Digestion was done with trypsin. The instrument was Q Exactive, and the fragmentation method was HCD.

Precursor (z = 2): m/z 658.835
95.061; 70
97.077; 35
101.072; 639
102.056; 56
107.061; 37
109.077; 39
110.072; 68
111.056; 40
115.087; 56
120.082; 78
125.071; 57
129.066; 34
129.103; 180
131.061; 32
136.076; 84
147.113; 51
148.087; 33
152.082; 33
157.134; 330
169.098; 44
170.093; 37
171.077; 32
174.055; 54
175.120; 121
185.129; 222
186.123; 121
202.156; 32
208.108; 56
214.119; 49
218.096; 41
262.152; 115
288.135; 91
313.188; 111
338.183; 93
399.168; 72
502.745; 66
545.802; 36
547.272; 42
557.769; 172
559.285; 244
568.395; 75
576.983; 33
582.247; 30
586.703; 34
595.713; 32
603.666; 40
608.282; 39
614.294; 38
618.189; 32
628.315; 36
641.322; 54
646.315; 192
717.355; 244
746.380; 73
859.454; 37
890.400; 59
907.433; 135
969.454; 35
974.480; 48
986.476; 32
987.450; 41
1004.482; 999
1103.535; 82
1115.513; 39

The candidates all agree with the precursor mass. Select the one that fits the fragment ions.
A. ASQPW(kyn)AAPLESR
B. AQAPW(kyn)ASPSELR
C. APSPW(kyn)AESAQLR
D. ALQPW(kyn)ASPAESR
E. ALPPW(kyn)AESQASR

Candidate D: ALQPW(kyn)ASPAESR. Matches among the b and y ions: 2 for A, 2 for B, 3 for C, 10 for D and 3 for E.

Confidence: probable, 90%
Annotation: immonium Q = 101.072; immonium E = 102.056; a2 = 157.134; int(PA) = 169.098; y1 = 175.120; b2 = 185.129; y2 = 262.152; int(PW(kyn)) = 288.135; b3 = 313.188; y9++ = 502.745; y10-H2O++ = 557.769; y5 = 559.285; int(PW(kyn)ASPA) = 614.294; y6 = 646.315; y7 = 717.355; y8-NH3 = 890.400; y8 = 907.433; y9-H2O = 986.476; y9-NH3 = 987.450; y9 = 1004.482; y10-NH3 = 1115.513